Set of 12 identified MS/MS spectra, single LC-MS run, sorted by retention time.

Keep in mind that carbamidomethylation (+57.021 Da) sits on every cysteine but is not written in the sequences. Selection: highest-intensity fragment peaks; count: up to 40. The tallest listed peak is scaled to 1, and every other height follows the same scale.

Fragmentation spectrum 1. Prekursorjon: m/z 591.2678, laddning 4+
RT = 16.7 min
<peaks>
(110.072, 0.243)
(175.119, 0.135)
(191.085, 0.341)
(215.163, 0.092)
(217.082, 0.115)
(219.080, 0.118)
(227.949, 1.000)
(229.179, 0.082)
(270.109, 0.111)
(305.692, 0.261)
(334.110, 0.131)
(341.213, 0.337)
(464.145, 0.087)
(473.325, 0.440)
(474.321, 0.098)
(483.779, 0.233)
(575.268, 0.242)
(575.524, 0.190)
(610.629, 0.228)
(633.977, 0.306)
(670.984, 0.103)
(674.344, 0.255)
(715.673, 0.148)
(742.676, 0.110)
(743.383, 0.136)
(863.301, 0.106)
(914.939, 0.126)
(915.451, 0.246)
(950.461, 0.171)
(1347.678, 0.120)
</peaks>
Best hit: M(+15.99)ADEAGSEAHHEDLGDAHGIKR
Confidence in the match: highly likely, 90%
Matched intensity: 61%
Cleavages seen: 10 of 21
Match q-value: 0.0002
What each peak is: 110.07 -> imm. H; 175.12 -> y(1); 191.09 -> a(2); 217.08 -> internal SE; 219.08 -> b(2); 270.11 -> b(3)-CH4SO; 305.69 -> y(5)²⁺; 334.11 -> b(3); 341.21 -> y(6)²⁺; 473.33 -> y(4); 483.78 -> y(9)²⁺; 575.27 -> precursor-CH4SO⁴⁺; 575.52 -> precursor-CH4SO⁴⁺ M+1; 633.98 -> y(18)³⁺; 674.34 -> y(12)²⁺; 914.94 -> y(17)²⁺; 950.46 -> y(18)²⁺; 1347.68 -> y(12)

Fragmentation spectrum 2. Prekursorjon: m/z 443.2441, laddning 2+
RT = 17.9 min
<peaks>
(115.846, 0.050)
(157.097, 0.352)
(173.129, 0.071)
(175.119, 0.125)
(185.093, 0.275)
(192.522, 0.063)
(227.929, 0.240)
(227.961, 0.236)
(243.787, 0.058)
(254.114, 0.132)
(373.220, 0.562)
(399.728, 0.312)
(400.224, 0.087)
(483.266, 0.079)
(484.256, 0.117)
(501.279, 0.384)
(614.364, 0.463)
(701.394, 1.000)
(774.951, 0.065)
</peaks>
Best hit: SPSLQPTR
Confidence in the match: almost certain, 99%
Matched intensity: 81%
Cleavages seen: 6 of 7
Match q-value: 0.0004
What each peak is: 157.10 -> a(2); 175.12 -> y(1); 185.09 -> b(2); 254.11 -> b(3)-H2O; 373.22 -> y(3); 399.73 -> y(7)²⁺; 483.27 -> y(4)-H2O; 484.26 -> y(4)-NH3; 501.28 -> y(4); 614.36 -> y(5); 701.39 -> y(6)

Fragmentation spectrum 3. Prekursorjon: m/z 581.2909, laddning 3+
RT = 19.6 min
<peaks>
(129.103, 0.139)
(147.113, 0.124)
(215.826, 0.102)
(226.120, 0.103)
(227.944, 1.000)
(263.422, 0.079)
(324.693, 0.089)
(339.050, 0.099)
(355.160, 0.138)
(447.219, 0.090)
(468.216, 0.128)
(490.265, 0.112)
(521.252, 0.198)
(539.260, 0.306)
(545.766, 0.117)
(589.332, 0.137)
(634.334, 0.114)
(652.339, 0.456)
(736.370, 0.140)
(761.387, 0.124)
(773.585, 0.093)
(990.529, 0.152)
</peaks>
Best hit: AASHTAIPQEM(+15.99)VSQQK
Confidence in the match: highly likely, 90%
Matched intensity: 52%
Cleavages seen: 6 of 15
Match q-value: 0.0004
What each peak is: 129.10 -> y(1)-H2O; 147.11 -> y(1); 226.12 -> internal PQ; 355.16 -> internal PQE; 490.27 -> y(4); 521.25 -> b(6)-H2O; 539.26 -> b(6); 545.77 -> y(9)²⁺; 589.33 -> y(5); 634.33 -> b(7)-H2O; 652.34 -> b(7); 736.37 -> y(6)

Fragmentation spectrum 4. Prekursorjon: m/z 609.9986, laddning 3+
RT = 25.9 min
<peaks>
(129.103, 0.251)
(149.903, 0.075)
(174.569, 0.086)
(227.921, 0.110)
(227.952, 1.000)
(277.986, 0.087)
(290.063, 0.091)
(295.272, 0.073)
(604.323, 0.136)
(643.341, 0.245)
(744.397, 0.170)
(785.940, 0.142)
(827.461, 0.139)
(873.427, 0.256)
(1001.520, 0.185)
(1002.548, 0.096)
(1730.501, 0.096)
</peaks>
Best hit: KEVGAGTAIKETPEIER
Confidence in the match: highly likely, 90%
Matched intensity: 39%
Cleavages seen: 5 of 16
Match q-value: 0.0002
What each peak is: 604.32 -> precursor-NH3³⁺; 643.34 -> b(7); 744.40 -> y(6); 785.94 -> y(15)²⁺; 827.46 -> b(9); 873.43 -> y(7); 1001.52 -> y(8)

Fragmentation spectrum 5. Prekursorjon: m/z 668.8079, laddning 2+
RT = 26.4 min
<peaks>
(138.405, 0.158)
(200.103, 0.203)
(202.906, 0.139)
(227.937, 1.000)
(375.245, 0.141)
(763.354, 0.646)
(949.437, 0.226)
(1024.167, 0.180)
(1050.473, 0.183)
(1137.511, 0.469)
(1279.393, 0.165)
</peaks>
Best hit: AQSTWGCGNSLR
Confidence in the match: highly likely, 90%
Matched intensity: 49%
Cleavages seen: 4 of 11
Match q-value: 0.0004
What each peak is: 200.10 -> b(2); 763.35 -> y(7); 949.44 -> y(8); 1050.47 -> y(9); 1137.51 -> y(10)

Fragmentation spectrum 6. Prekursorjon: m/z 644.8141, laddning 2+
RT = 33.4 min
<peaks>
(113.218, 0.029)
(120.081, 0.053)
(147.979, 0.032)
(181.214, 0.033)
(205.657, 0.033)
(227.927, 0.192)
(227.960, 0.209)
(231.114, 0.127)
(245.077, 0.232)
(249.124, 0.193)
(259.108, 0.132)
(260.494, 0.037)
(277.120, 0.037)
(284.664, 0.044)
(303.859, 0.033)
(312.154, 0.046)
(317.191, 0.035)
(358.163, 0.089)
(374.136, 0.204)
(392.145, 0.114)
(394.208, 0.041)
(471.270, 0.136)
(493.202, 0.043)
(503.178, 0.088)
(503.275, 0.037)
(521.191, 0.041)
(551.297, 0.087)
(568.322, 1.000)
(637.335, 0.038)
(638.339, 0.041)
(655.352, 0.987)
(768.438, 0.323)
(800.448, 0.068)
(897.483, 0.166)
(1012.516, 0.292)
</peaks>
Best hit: EFDELSPPAQR
Confidence in the match: almost certain, 99%
Matched intensity: 81%
Cleavages seen: 6 of 10
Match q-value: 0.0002
What each peak is: 120.08 -> imm. F; 245.08 -> internal DE; 249.12 -> a(2); 259.11 -> b(2)-H2O; 277.12 -> b(2); 284.66 -> y(5)²⁺; 358.16 -> internal DEL; 374.14 -> b(3)-H2O; 392.15 -> b(3); 394.21 -> internal PPAQ; 471.27 -> y(4); 503.18 -> b(4)-H2O; 521.19 -> b(4); 551.30 -> y(5)-NH3; 568.32 -> y(5); 637.34 -> y(6)-H2O; 655.35 -> y(6); 768.44 -> y(7); 897.48 -> y(8); 1012.52 -> y(9)

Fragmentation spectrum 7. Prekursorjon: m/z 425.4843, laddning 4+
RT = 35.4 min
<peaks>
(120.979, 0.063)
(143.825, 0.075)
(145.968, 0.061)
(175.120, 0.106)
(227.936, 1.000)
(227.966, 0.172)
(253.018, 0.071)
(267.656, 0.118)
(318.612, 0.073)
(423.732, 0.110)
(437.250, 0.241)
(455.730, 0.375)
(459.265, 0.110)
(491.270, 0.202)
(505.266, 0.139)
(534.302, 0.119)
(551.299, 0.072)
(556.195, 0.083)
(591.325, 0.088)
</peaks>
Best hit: IRIDAM(+15.99)HGVVGPYVR
Confidence in the match: highly likely, 90%
Matched intensity: 36%
Cleavages seen: 6 of 14
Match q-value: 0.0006
What each peak is: 175.12 -> y(1); 267.66 -> y(4)²⁺; 437.25 -> y(3); 455.73 -> b(8)²⁺; 505.27 -> b(9)²⁺; 534.30 -> y(4); 591.33 -> y(5)

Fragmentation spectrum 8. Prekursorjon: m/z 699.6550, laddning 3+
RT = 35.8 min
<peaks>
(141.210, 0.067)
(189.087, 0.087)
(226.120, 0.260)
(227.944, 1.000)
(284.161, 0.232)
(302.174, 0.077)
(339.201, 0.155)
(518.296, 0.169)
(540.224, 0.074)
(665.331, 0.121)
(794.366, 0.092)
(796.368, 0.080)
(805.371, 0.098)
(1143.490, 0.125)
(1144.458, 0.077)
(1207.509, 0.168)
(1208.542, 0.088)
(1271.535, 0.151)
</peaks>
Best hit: STIADPQLGASDM(+15.99)EM(+15.99)TLER
Confidence in the match: highly likely, 90%
Matched intensity: 40%
Cleavages seen: 7 of 18
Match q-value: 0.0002
What each peak is: 189.09 -> b(2); 284.16 -> b(3)-H2O; 302.17 -> b(3); 339.20 -> internal PQL; 518.30 -> y(4); 665.33 -> y(5); 794.37 -> y(6); 796.37 -> y(14)-H2O²⁺; 805.37 -> y(14)²⁺; 1271.54 -> y(11)

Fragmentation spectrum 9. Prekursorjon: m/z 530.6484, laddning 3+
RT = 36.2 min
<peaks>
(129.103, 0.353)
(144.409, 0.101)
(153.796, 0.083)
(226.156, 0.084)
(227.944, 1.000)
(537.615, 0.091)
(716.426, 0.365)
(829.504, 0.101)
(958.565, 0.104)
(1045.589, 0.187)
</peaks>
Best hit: KVAFVSELPKTVSGK
Confidence in the match: highly likely, 90%
Matched intensity: 45%
Cleavages seen: 4 of 14
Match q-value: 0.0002
What each peak is: 129.10 -> y(1)-H2O; 716.43 -> y(7); 829.50 -> y(8); 958.57 -> y(9); 1045.59 -> y(10)

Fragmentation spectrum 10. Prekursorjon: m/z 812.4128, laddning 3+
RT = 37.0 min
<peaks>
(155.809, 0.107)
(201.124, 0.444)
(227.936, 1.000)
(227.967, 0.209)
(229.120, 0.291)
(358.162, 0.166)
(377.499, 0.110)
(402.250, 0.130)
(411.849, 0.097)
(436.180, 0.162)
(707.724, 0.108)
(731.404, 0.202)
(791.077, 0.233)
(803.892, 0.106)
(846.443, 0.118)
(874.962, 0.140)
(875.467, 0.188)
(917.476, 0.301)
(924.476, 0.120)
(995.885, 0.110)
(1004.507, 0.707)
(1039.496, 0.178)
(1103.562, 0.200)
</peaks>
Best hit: DLETEVKGKGM(+15.99)QVSADTLDVQR
Confidence in the match: highly likely, 90%
Matched intensity: 60%
Cleavages seen: 10 of 21
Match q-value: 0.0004
What each peak is: 201.12 -> a(2); 229.12 -> b(2); 358.16 -> b(3); 402.25 -> y(3); 731.40 -> y(6); 791.08 -> precursor-CH4SO³⁺; 846.44 -> y(7); 874.96 -> y(16)²⁺; 875.47 -> y(16)²⁺ M+1; 917.48 -> y(8); 924.48 -> y(17)²⁺; 1004.51 -> y(9); 1103.56 -> y(10)

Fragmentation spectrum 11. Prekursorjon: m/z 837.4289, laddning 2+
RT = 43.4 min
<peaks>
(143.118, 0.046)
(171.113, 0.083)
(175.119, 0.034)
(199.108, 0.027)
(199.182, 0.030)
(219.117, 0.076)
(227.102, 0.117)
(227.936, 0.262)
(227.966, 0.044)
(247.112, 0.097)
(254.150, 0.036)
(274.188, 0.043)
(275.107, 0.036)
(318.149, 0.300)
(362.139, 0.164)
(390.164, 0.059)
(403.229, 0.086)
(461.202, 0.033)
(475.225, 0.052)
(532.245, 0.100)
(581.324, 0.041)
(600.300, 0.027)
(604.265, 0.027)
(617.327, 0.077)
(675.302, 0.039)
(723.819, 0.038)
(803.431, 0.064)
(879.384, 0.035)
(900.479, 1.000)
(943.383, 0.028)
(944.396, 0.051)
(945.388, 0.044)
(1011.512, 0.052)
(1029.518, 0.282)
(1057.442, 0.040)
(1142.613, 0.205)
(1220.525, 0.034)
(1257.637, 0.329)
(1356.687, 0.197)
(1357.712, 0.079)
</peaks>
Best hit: AVM(+15.99)VDLEPSVVDEVR
Confidence in the match: almost certain, 99%
Matched intensity: 75%
Cleavages seen: 11 of 14
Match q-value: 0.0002
What each peak is: 143.12 -> a(2); 171.11 -> b(2); 175.12 -> y(1); 199.11 -> internal EP-CO; 219.12 -> internal VM(+15.99)-CO; 227.10 -> internal EP; 247.11 -> internal VM(+15.99); 254.15 -> b(3)-CH4SO; 274.19 -> y(2); 318.15 -> b(3); 362.14 -> internal M(+15.99)VD; 403.23 -> y(3); 475.23 -> internal M(+15.99)VDL; 532.25 -> b(5); 600.30 -> y(5)-NH3; 617.33 -> y(5); 803.43 -> y(7); 900.48 -> y(8); 1011.51 -> y(9)-H2O; 1029.52 -> y(9); 1142.61 -> y(10); 1257.64 -> y(11)

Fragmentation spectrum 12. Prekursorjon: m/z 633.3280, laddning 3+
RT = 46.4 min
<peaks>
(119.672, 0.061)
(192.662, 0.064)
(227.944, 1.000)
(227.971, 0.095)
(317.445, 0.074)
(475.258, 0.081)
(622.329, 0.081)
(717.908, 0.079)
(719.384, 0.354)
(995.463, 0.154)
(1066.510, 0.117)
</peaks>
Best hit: AGGYDFRLDAIPFQTAR
Confidence in the match: highly likely, 90%
Matched intensity: 40%
Cleavages seen: 6 of 16
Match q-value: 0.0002
What each peak is: 475.26 -> y(4); 622.33 -> y(5); 717.91 -> y(12)²⁺; 719.38 -> y(6); 995.46 -> b(9); 1066.51 -> b(10)

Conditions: Species listed for the study: Mus musculus and Heterocephalus glaber. Conditions of this sample: extract: in-gel tryptic digest. Protease for the digest: trypsin. Measured on Orbitrap Exploris 480 (HCD).